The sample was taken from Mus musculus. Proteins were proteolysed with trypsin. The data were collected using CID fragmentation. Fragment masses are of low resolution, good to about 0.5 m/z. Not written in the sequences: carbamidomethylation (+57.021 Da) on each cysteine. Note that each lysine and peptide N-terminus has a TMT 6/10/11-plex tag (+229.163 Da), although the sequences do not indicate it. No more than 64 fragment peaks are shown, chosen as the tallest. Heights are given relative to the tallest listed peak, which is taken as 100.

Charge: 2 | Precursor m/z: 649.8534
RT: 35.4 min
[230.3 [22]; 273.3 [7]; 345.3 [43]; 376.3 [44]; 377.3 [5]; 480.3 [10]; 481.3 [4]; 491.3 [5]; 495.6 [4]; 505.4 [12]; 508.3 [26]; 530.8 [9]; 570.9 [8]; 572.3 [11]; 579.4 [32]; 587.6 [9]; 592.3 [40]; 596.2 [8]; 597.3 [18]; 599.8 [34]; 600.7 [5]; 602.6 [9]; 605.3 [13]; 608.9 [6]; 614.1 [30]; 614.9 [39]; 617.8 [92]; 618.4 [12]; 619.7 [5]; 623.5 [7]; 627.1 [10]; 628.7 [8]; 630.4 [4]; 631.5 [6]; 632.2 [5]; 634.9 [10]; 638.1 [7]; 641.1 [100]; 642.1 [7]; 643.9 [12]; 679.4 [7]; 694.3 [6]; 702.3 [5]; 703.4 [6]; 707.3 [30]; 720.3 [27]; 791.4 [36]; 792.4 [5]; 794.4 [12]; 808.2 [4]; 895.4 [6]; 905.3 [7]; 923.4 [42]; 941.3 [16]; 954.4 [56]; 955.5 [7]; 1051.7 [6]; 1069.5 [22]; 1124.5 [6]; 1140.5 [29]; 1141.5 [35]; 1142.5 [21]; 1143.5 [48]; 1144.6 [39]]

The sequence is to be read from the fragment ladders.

At charge 2+, a precursor m/z of 649.8534 gives a neutral mass of 1297.692 Da.

Start at 19.018 (water plus a proton) and follow the y series from the C-terminus:
y1 376.3: +357.3 = K(+229.16)
y2 505.4: +129.1 = E
y3 592.3: +86.9 = S
y4 720.3: +128.0 = Q
y5 791.4: +71.1 = A
y6 954.4: +163.0 = Y
The last y ion falls 344.3 short of MH+, which corresponds to D with the terminal +229.16

Start at 1.007 (a proton) and follow the b series from the N-terminus:
b1 345.3: +344.3 = D with the terminal +229.16
b2 508.3: +163.0 = Y
b3 579.4: +71.1 = A
b4 707.3: +127.9 = Q
b5 794.4: +87.1 = S
b6 923.4: +129.0 = E
Between the last b ion and the whole peptide (MH+ - H2O): 357.3 = K(+229.16)

Peptide: DYAQSEK | calculated mass: 1297.692 Da.

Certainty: 0.99
Peak assignments: 376.3 = y1, 505.4 = y2, 592.3 = y3, 720.3 = y4, 791.4 = y5, 954.4 = y6, 345.3 = b1, 508.3 = b2, 579.4 = b3, 707.3 = b4, 794.4 = b5, 923.4 = b6, 703.4 = y4-NH3, 480.3 = a2, 679.4 = a4, 895.4 = a6, 641.1 = precursor-H2O++, 377.3 = y1 13C, 792.4 = y5 13C, 955.5 = y6 13C